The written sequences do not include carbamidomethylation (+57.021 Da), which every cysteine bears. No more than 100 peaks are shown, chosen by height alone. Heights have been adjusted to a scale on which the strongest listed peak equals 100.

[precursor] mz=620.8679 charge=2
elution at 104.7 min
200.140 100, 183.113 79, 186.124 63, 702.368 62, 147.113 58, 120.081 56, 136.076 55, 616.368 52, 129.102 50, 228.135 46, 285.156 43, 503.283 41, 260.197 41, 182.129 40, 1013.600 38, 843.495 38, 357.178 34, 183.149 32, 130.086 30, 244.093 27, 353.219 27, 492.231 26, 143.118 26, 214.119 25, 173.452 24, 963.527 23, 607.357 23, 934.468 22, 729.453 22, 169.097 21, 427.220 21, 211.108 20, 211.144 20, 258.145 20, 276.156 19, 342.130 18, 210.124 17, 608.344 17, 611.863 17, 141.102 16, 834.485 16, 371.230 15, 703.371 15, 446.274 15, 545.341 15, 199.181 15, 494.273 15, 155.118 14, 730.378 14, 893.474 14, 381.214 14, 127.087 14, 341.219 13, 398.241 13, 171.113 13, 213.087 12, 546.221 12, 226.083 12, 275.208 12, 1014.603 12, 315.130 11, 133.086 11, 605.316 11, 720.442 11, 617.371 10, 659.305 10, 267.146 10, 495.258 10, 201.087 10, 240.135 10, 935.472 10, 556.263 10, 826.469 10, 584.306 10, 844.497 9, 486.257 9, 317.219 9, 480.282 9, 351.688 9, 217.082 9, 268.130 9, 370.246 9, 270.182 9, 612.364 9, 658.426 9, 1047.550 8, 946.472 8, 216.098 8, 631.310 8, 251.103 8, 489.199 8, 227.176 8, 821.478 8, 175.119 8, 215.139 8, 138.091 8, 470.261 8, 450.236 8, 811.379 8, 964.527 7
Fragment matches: 147.113 (y1), 260.197 (y2), 503.283 (y4), 616.368 (y5), 729.453 (y6), 843.495 (y7), 1013.600 (y9), 228.135 (b2), 285.156 (b3), 398.241 (b4), 129.102 (y1-H2O), 130.086 (y1-NH3), 371.230 (y3-H2O), 486.257 (y4-NH3), 826.469 (y7-NH3), 210.124 (b2-H2O), 211.108 (b2-NH3), 267.146 (b3-H2O), 268.130 (b3-NH3), 381.214 (b4-NH3), 494.273 (b5-H2O), 495.258 (b5-NH3), 607.357 (b6-H2O), 608.344 (b6-NH3), 720.442 (b7-H2O), 834.485 (b8-H2O), 963.527 (b9-H2O), 200.140 (a2), 370.246 (a4), 611.863 (parent-H2O++), 270.182 (VGL internal), 341.219 (LNI internal), 357.178 (LNE internal), 470.261 (ILNE internal), 612.364 (parent-H2O++ isotope), 617.371 (y5 isotope), 844.497 (y7 isotope), 964.527 (b9-H2O isotope), 1014.603 (y9 isotope)
Putative peptide: QVGLNILNELK
Certainty: 99%
Modified residues: none
Elemental formula: C55H97N15O17
Precursor error: +2.1 ppm
Bond coverage: 8 of 10
Order not fixed by the main ion series: Q1-V2, N8-E9
Likely also present: KFLPDEFGIIPITDEK (3+, m/z 621.34): 276.156 (y2), 492.231 (y4), 605.316 (y5), 702.368 (y6), 730.378 (b6), 934.468 (b8), 1047.550 (b9)

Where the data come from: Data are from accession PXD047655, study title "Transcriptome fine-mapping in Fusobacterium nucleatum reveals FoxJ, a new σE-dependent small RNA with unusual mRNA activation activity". This sample is of Fusobacterium nucleatum subsp. nucleatum ATCC 23726 origin. Gel band excision with in-gel trypsin digestion, or reduction/alkylation, acetone precipitation, Lys-C/trypsin digestion of total protein; nanoLC-MS/MS on Orbitrap Fusion ETD with EASY-nLC 1000; MaxQuant label-free quantification. The sample: strain: ATCC 23726; material: cells; genome: NZ_CP028109.1. Enzyme used for proteolysis: trypsin. Tandem mass spectra were obtained on Orbitrap Fusion by means of HCD fragmentation.